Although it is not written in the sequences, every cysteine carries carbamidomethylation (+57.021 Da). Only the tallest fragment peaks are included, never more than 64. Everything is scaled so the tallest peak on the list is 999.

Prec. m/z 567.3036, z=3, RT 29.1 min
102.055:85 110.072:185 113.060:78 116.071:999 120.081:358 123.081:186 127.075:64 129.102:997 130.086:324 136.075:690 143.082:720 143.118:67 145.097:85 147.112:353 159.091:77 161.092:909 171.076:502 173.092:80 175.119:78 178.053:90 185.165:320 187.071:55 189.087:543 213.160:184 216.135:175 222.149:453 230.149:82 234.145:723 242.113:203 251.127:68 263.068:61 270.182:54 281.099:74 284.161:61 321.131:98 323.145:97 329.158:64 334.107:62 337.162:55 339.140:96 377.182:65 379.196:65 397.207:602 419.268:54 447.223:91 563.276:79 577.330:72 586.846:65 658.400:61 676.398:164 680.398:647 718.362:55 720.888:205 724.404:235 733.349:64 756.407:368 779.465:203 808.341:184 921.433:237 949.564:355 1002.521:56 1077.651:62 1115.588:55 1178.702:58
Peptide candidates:
#1 STADM(ox)TKGLVLGIYSK, 99%
Chemical formula: C74H126N18O25S
Precursor mass error: +1.6 ppm
Share of listed intensity explained: 67%
Bonds covered: 12 of 15
Protein match: Cytosol aminopeptidase (LAP3, P28838)
Taxon: Homo sapiens
Order not shown by the fragments: S1-T2, D4-M5, G12-I13
Peak assignments:
y1-H2O: 129.102
y1-NH3: 130.086
imm Y: 136.075
internal TA-CO: 145.097
y1: 147.112
a2: 161.092
b2-H2O: 171.076
internal TA: 173.092
internal LV-CO: 185.165
internal AD: 187.071
b2: 189.087
internal LV: 213.160
y2-H2O: 216.135
internal TK: 230.149
y2: 234.145
b3-H2O: 242.113
internal DM(ox): 263.068
internal GLV: 270.182
y5^2: 284.161
internal ADM(ox): 334.107
internal M(ox)TK: 377.182
y3-H2O: 379.196
y3: 397.207
y6: 680.398
y13^2: 720.888
y14-CH4SO^2: 724.404
y14^2: 756.407
y7: 779.465
b8: 808.341
b9: 921.433
y9: 949.564
y10: 1077.651
b11-H2O: 1115.588
y11: 1178.702

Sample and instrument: Sample source (organism): Homo sapiens. Sample conditions: material: ejaculated spermatozoa. Fragmentation method: HCD.